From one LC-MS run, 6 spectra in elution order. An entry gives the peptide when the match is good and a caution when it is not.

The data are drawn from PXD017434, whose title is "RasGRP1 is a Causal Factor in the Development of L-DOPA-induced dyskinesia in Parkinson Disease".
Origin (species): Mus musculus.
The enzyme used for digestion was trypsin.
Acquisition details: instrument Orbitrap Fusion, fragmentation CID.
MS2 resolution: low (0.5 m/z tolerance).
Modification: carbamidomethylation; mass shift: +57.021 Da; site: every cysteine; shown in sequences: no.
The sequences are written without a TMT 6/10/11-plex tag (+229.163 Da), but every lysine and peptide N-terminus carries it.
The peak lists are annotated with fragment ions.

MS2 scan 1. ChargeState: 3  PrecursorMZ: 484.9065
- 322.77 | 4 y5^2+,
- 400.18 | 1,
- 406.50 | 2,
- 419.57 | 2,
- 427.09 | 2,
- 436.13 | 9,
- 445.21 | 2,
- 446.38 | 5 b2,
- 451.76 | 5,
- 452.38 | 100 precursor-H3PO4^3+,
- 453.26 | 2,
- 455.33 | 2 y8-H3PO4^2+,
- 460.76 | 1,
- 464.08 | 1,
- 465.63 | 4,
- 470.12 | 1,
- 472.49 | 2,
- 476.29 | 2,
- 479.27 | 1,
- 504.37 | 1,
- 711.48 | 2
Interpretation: SEPVS[+79.9663]PSRER
How sure: high, 90%
Next best: SEPVSPS[+79.9663]RER - very low, 5%
Same sequence; the site is what is uncertain.
Share of listed intensity explained: 73%; Bond coverage: 2 of 9; Protein match: Myocyte-specific enhancer factor 2D (Mef2d, Q63943); Location: 433-442; Order taken from the database: S1-E2, P3-S5, P6-R10

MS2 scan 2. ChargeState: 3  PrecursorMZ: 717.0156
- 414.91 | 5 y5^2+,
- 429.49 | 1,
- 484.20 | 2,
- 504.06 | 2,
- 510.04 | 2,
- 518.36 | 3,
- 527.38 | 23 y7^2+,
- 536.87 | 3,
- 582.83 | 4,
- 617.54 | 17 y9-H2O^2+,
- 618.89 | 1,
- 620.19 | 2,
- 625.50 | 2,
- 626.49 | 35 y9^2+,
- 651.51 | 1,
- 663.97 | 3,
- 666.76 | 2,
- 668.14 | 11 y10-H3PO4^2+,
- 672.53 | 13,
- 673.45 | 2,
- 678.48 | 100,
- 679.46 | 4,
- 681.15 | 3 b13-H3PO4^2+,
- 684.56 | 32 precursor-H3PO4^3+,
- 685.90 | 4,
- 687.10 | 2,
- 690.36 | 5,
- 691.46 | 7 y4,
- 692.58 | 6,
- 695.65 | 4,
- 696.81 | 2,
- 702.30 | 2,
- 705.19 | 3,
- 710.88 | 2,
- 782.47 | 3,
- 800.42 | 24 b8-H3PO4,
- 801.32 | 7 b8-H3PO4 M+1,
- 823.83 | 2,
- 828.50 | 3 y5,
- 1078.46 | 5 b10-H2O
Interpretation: GAAGGSST[+79.9663]PTPQHGEEK
How sure: low, 55%
Next best: GAAGGSSTPT[+79.9663]PQHGEEK - very low, 15%; GAAGGSS[+79.9663]TPTPQHGEEK - very low, 10%; GAAGGS[+79.9663]STPTPQHGEEK - very low, 10%
Same sequence; the site is what is uncertain.
Protein match: Leucine zipper putative tumor suppressor 3 (Lzts3, A2AHG0); Location: 668-684

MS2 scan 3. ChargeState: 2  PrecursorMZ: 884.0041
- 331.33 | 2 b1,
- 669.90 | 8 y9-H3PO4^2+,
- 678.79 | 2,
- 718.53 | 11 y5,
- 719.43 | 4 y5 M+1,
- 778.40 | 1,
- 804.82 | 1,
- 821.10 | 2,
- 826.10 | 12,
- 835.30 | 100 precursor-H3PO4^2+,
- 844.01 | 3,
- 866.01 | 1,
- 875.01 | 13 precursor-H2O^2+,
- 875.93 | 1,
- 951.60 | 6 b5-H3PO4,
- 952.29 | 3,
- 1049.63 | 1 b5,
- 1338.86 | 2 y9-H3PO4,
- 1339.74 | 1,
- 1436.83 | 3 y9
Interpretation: TPPKS[+79.9663]PSASK
How sure: high, 90%
Share of listed intensity explained: 85%; Bond coverage: 2 of 9; Protein match: Microtubule-associated protein tau (Mapt, P10637); Location: 523-532; Order taken from the database: P2-S5, P6-K10

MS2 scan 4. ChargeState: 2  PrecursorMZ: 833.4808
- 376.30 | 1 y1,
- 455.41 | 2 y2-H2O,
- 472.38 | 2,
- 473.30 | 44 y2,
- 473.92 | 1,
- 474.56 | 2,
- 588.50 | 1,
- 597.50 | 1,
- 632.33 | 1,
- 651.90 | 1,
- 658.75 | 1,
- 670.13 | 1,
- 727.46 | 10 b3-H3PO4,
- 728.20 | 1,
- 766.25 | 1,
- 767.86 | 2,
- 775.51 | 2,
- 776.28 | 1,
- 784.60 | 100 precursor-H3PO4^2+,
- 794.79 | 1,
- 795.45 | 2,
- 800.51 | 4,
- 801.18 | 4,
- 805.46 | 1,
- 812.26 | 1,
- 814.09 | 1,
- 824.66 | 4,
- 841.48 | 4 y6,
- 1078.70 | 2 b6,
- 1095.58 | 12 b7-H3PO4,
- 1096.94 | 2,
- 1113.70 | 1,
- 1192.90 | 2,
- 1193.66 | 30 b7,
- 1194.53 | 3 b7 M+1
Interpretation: AKS[+79.9663]PGVDPK
How sure: very high, 98%
Share of listed intensity explained: 83%; Bond coverage: 4 of 8; Protein match: Protein piccolo (Pclo, Q9QYX7); Location: 4542-4550; Order taken from the database: A1-S3, P4-V6

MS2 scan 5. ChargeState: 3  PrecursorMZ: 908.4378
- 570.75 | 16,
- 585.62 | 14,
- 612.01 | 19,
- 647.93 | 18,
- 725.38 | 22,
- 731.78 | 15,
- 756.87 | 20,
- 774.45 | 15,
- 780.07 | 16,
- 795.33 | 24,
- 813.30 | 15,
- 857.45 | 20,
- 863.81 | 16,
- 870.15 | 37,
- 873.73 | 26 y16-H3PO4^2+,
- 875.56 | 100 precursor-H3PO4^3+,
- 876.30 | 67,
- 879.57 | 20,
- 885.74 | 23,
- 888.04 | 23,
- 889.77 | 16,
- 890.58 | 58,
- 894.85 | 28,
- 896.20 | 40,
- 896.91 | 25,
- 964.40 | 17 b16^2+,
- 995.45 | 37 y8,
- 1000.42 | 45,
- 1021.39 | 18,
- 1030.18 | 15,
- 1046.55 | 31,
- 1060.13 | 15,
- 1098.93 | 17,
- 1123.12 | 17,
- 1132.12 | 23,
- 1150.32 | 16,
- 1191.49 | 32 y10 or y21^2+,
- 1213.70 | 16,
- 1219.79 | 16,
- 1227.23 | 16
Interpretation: LDDGHLNNSLGS[+79.9663]PVQADVYFPR
How sure: low, 55%
Next best: other - low, 45%

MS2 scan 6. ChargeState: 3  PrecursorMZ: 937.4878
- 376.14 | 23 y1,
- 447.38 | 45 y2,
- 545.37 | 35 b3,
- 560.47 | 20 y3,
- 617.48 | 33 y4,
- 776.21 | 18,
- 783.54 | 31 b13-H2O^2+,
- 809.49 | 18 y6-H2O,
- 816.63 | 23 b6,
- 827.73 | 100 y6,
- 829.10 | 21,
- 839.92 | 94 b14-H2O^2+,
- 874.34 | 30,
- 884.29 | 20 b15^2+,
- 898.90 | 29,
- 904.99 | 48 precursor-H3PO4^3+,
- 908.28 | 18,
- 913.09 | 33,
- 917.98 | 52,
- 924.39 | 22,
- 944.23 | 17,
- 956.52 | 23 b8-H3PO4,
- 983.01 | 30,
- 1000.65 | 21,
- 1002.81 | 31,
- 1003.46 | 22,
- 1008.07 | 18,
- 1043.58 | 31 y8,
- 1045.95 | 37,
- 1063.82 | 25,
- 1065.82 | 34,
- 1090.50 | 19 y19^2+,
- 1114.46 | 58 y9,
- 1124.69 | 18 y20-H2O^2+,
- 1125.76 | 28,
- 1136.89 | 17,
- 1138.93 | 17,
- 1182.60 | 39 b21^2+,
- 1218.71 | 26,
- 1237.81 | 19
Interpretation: ESVSLAGT[+79.9663]PSDETLATDPLGLAK
How sure: low, 60%
Next best: ESVSLAGTPS[+79.9663]DETLATDPLGLAK - very low, 20%; ESVS[+79.9663]LAGTPSDETLATDPLGLAK - very low, 15%; ESVSLAGTPSDET[+79.9663]LATDPLGLAK - very low, 5%
Same sequence; the site is what is uncertain.
Protein match: Liprin-alpha-3 (Ppfia3, P60469); Location: 785-807